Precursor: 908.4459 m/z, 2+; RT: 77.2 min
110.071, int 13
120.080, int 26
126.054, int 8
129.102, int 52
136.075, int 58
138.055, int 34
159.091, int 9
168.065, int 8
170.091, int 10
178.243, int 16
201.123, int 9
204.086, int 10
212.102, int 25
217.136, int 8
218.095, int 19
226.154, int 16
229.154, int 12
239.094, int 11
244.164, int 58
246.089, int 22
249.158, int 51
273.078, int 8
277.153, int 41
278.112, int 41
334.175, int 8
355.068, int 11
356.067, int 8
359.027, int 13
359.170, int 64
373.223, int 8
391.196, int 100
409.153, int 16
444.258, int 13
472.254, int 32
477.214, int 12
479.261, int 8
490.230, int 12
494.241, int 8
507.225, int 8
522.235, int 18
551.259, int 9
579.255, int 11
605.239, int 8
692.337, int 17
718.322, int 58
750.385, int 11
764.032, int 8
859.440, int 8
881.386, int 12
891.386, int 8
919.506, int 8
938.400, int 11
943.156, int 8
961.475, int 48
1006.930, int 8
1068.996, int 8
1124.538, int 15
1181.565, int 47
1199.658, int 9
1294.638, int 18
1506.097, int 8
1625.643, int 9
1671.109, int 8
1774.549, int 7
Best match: IYNMIGYPNFIMDPK
Certainty: 99%
Next best: -
Mods: none
Chemical formula: C85H126N18O22S2
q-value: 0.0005
Protein's organism: Homo sapiens
Observed mass: 1814.877 Da
Order taken from the database: I1-Y2, P8-N9, F10-I11, M12-D13, P14-K15
Peak labels:
391.196 → b3
359.170 → int(NMI)
244.164 → y2
718.322 → int(PNFIMD)
136.075 → Imm-Y
129.102 → y1-H2O
249.158 → a2
961.475 → y8
1181.565 → y10
277.153 → b2
278.112 → int(YN)
472.254 → int(PNFI)
120.080 → Imm-F
212.102 → int(PN)
246.089 → int(NM)
218.095 → int(NM-CO)
522.235 → b4
1294.638 → y11
692.337 → b6
226.154 → y2-H2O
409.153 → int(YNM)
1124.538 → y9
490.230 → y4
750.385 → y6
494.241 → a4
507.225 → int(FIMD)
334.175 → int(IGY)

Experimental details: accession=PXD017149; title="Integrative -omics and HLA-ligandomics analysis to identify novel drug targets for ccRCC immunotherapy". Organism of origin: Homo sapiens. Sample conditions: material: tumor tissue; clinical group: clear cell renal cell carcinoma; extract: HLA class II peptides (Tü39 and L243 immunoprecipitation). Protease digestion: not performed. Run on LTQ Orbitrap, fragmented with HCD.